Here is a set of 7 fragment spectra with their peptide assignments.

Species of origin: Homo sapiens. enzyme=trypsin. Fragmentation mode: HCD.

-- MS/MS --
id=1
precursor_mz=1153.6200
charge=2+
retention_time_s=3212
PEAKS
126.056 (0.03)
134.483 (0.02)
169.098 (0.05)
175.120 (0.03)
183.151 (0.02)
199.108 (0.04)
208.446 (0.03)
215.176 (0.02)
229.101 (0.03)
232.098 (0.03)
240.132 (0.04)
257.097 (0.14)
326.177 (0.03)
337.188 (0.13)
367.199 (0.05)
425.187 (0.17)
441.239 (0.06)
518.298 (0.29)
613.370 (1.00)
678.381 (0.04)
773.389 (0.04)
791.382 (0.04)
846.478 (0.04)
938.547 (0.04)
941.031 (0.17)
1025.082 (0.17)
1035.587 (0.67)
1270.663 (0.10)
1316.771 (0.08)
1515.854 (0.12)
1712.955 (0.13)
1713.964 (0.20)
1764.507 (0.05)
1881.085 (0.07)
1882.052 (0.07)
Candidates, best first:
- PC[Carbamidomethyl]PAPAPTPTPAIPPIDPEVLR	fairly confident
Molecular formula: C105H168N26O30S | Calculated monoisotopic mass: 2305.2140 Da
Assignments: 175.120 is y1 +R, 613.370 is y5, 938.547 is y8 +PID, 1035.587 is y9 +P, 1316.771 is y12 +PAI, 1712.955 is y16, 1881.085 is y18 +PA, 941.031 is y18²⁺, 1025.082 is y20²⁺ +PA, 169.098 is int PA, 199.108 is int PT, 337.188 is int PAPA, 367.199 is int PAPT, 1713.964 is y16 M+1

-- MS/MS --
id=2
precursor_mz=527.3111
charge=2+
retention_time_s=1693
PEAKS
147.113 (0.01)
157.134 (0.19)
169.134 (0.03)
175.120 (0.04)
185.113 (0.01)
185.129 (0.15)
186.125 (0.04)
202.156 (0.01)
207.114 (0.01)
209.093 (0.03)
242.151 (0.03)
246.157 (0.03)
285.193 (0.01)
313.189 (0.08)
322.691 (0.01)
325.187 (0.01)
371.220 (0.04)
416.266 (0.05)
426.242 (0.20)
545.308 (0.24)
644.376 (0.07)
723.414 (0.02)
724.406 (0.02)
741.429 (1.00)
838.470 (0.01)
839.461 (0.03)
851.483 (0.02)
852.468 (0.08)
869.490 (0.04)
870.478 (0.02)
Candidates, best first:
- ALQPVQ[Deamidated]GLAR	confident
Molecular formula: C46H80N14O14 | Calculated monoisotopic mass: 1052.5978 Da
Assignments: 175.120 is y1 +R, 246.157 is y2 +A, 416.266 is y4 +GL, 545.308 is y5 +Q[Deamidated], 644.376 is y6 +V, 322.691 is y6²⁺, 741.429 is y7 +P, 371.220 is y7²⁺, 869.490 is y8 +Q, 185.129 is b2 +AL, 313.189 is b3 +Q, 724.406 is y7-NH3, 852.468 is y8-NH3, 157.134 is a2, 285.193 is a3, 242.151 is int LQ, 325.187 is int QPV

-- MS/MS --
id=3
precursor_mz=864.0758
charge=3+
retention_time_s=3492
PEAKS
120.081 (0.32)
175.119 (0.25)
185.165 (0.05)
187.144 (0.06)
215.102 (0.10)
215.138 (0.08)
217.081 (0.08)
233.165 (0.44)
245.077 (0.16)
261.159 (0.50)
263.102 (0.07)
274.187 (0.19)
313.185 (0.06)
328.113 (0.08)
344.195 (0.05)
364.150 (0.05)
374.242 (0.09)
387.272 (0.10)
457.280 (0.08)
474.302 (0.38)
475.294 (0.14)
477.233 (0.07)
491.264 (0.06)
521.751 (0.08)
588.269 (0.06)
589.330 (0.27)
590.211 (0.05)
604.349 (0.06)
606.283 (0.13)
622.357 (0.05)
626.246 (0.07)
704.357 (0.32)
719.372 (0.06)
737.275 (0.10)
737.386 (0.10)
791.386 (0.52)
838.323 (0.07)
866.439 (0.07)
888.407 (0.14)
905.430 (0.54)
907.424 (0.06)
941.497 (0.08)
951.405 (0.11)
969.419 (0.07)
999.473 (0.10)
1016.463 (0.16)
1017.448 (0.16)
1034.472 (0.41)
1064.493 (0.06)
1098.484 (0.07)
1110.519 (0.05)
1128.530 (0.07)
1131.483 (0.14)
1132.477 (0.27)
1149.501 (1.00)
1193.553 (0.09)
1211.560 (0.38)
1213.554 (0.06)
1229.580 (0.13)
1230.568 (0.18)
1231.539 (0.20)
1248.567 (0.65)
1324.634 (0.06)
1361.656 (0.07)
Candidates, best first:
- FLLTFDFDETIVDENSDDSIVR	confident
Molecular formula: C115H172N26O42 | Calculated monoisotopic mass: 2589.2122 Da
Assignments: 175.119 is y1 +R, 274.187 is y2 +V, 387.272 is y3 +I, 474.302 is y4 +S, 589.330 is y5 +D, 704.357 is y6 +D, 791.386 is y7 +S, 905.430 is y8 +N, 1034.472 is y9 +E, 1149.501 is y10 +D, 1248.567 is y11 +V, 1361.656 is y12 +I, 261.159 is b2 +FL, 374.242 is b3 +L, 475.294 is b4 +T, 622.357 is b5 +F, 737.386 is b6 +D, 999.473 is b8 +FD, 1128.530 is b9 +E, 1229.580 is b10 +T, 888.407 is y8-NH3, 1016.463 is y9-H2O, 1017.448 is y9-NH3, 1131.483 is y10-H2O, 1132.477 is y10-NH3, 1230.568 is y11-H2O, 1231.539 is y11-NH3, 1213.554 is y21-NH3²⁺, 457.280 is b4-H2O, 604.349 is b5-H2O, 719.372 is b6-H2O, 866.439 is b7-H2O, 1110.519 is b9-H2O, 1211.560 is b10-H2O, 1324.634 is b11-H2O, 233.165 is a2, 187.144 is int LT-CO, 215.102 is int VD, 215.138 is int LT, 217.081 is int DE-CO, 245.077 is int DE, 263.102 is int FD, 364.150 is int TFD, 477.233 is int LTFD, 120.081 is immonium F

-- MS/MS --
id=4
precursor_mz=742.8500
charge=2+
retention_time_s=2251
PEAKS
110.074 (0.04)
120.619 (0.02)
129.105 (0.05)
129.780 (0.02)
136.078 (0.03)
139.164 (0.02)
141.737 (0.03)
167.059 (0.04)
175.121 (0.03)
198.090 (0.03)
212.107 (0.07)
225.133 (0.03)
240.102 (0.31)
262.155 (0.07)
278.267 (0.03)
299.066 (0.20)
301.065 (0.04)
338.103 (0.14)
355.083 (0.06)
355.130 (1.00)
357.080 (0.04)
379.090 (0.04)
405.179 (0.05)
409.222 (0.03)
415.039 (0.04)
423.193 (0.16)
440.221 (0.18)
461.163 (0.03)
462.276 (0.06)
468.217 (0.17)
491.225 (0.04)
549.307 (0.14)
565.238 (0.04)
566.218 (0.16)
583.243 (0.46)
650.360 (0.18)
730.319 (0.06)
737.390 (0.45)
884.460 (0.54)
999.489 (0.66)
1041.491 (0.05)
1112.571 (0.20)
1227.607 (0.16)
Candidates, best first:
- [Acetyl]-TNDLDFSTSSLSR	confident
Molecular formula: C61H97N17O26 | Calculated monoisotopic mass: 1483.6791 Da
Assignments: 175.121 is y1 +R, 262.155 is y2 +S, 462.276 is y4 +SL, 549.307 is y5 +S, 650.360 is y6 +T, 737.390 is y7 +S, 884.460 is y8 +F, 999.489 is y9 +D, 1112.571 is y10 +L, 1227.607 is y11 +D, 240.102 is b2-H2O, 355.130 is b3-H2O, 468.217 is b4-H2O, 583.243 is b5-H2O, 730.319 is b6-H2O, 423.193 is int FSTS

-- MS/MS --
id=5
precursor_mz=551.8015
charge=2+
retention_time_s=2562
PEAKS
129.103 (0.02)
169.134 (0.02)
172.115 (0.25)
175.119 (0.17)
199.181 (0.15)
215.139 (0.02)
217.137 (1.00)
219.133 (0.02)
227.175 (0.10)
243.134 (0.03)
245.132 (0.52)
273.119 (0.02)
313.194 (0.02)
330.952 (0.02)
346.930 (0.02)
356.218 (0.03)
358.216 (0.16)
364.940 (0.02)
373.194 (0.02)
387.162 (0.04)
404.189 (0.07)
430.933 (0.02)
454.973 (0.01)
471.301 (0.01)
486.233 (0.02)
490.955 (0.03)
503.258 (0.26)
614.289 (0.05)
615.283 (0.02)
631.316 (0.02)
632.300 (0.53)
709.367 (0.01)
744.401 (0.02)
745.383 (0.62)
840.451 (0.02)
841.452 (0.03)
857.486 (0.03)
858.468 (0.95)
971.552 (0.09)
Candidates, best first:
- MILLEVNN[Deamidated]R	confident
Molecular formula: C47H83N13O15S | Calculated monoisotopic mass: 1101.5852 Da
Assignments: 175.119 is y1 +R, 404.189 is y3 +NN[Deamidated], 503.258 is y4 +V, 632.300 is y5 +E, 745.383 is y6 +L, 373.194 is y6²⁺, 858.468 is y7 +L, 971.552 is y8 +I, 245.132 is b2 +MI, 358.216 is b3 +L, 471.301 is b4 +L, 273.119 is y2-NH3, 387.162 is y3-NH3, 486.233 is y4-NH3, 614.289 is y5-H2O, 840.451 is y7-H2O, 217.137 is a2, 199.181 is int IL-CO, 215.139 is int LE-CO, 227.175 is int IL, 243.134 is int LE, 356.218 is int LLE

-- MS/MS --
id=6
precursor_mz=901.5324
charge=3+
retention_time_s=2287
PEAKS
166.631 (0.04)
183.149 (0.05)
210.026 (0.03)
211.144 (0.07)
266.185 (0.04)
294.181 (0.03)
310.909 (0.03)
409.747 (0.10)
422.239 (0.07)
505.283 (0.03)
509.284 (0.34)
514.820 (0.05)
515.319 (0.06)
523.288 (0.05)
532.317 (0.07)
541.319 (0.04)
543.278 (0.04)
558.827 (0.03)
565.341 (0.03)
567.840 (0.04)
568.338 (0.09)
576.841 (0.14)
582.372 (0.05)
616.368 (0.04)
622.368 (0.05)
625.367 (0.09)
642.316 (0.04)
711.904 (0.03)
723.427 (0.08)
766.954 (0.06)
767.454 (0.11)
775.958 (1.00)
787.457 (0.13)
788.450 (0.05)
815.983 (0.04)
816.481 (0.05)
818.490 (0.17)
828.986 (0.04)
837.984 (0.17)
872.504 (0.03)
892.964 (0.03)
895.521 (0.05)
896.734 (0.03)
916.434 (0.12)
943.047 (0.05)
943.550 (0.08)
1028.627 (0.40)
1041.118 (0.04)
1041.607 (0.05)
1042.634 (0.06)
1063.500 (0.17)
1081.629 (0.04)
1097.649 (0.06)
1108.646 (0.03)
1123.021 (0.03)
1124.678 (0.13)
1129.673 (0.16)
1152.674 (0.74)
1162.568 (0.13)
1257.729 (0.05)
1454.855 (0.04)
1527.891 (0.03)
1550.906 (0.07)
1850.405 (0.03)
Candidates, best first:
- SKRPIPISTTAPPVQTPLPVIPHQK	fairly confident
Molecular formula: C124H208N34O33 | Calculated monoisotopic mass: 2701.5643 Da
Assignments: 509.284 is y4, 622.368 is y5 +I, 818.490 is y7 +PV, 409.747 is y7²⁺, 1028.627 is y9 +PL, 514.820 is y9²⁺, 1129.673 is y10 +T, 565.341 is y10²⁺, 1257.729 is y11 +Q, 1550.906 is y14 +PPV, 775.958 is y14²⁺, 582.372 is b5, 1081.629 is b10, 541.319 is b10²⁺, 1152.674 is b11 +A, 576.841 is b11²⁺, 625.367 is b12²⁺ +P, 723.427 is b14²⁺ +PV, 787.457 is b15²⁺ +Q, 837.984 is b16²⁺ +T, 943.047 is b18²⁺ +PL, 1041.118 is b20²⁺ +PV, 1097.649 is b21²⁺ +I, 766.954 is y14-H2O²⁺, 1108.646 is y21-H2O²⁺, 532.317 is b10-H2O²⁺, 567.840 is b11-H2O²⁺, 616.368 is b12-H2O²⁺, 1124.678 is a11, 895.521 is p-H2O³⁺, 183.149 is int PI-CO, 211.144 is int PI, 294.181 is int PPV, 422.239 is int PPVQ, 523.288 is int PPVQT, 515.319 is y9²⁺ M+1, 943.550 is b18²⁺ M+1

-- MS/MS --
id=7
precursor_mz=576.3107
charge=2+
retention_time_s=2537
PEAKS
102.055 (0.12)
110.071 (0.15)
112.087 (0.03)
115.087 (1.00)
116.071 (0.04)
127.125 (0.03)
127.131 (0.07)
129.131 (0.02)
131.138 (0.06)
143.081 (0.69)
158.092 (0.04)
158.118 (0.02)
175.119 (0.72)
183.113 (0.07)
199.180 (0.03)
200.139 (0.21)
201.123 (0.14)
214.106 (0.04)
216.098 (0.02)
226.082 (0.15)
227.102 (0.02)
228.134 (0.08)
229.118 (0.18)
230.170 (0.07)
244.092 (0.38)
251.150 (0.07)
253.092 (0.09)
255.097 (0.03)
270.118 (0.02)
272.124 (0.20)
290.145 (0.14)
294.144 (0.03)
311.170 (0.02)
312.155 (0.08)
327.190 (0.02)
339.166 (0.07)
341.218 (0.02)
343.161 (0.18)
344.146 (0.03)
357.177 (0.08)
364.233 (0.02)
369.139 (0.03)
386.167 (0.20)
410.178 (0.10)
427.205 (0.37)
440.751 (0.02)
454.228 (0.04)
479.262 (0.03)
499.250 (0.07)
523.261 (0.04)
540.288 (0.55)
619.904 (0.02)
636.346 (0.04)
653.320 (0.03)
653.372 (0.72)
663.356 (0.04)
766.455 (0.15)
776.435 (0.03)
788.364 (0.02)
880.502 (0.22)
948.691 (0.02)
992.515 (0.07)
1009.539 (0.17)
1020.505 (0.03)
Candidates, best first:
- [Carbamyl]-VENILLHDR	confident
Molecular formula: C49H82N16O16 | Calculated monoisotopic mass: 1150.6095 Da
Assignments: 175.119 is y1 +R, 290.145 is y2 +D, 427.205 is y3 +H, 540.288 is y4 +L, 653.372 is y5 +L, 327.190 is y5²⁺, 766.455 is y6 +I, 880.502 is y7 +N, 440.751 is y7²⁺, 1009.539 is y8 +E, 143.081 is b1 +[Carbamyl]-V, 272.124 is b2 +E, 386.167 is b3 +N, 499.250 is b4 +I, 158.092 is y1-NH3, 410.178 is y3-NH3, 523.261 is y4-NH3, 636.346 is y5-NH3, 992.515 is y8-NH3, 369.139 is b3-NH3, 115.087 is a1, 200.139 is int NI-CO, 216.098 is int EN-CO, 226.082 is int EN-H2O, 228.134 is int NI, 244.092 is int EN, 251.150 is int LH, 253.092 is int HD, 339.166 is int ENI-H2O, 341.218 is int NIL, 357.177 is int ENI, 364.233 is int LLH, 479.262 is int LLHD, 102.055 is immonium E, 110.071 is immonium H, 112.087 is immonium R-NH3